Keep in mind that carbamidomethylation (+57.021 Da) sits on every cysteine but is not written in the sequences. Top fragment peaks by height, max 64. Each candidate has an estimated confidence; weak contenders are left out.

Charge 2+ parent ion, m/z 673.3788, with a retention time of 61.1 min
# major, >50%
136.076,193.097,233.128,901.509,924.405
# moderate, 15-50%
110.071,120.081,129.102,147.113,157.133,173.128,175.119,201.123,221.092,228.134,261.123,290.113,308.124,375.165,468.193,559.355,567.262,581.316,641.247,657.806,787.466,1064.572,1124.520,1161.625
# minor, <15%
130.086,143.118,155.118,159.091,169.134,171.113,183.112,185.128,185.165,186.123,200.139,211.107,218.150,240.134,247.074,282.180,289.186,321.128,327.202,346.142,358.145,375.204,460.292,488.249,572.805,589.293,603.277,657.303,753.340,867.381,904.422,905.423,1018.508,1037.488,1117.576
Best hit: ALPYNLDVTLAR
Estimated confidence: 99%
Other possibilities: n/a
Calculated monoisotopic mass: 1344.7402 Da; Mass error: +2.2 ppm; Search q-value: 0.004; Precursor neutral mass: 1344.743 Da; Cleavage: one end was not made by the enzyme; Residues the ladder does not order: A1-L2, L6-D7, T9-A11
Peak labels:
mz,ion
136.08,immonium Y
157.13,a2
175.12,y1
185.13,b2
282.18,b3
375.17,int PYN
460.29,y4
488.25,int LPYN
559.36,y5
572.81,y10-NH3++
581.32,y10++
603.28,int PYNLD
787.47,y7
901.51,y8
1064.57,y9
1161.63,y10

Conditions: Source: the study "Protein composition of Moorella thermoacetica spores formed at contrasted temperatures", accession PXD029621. Sample from Moorella thermoacetica ATCC 39073. Protease for the digest: trypsin. For these measurements the instrument was Exactive Plus and fragmentation was done by HCD.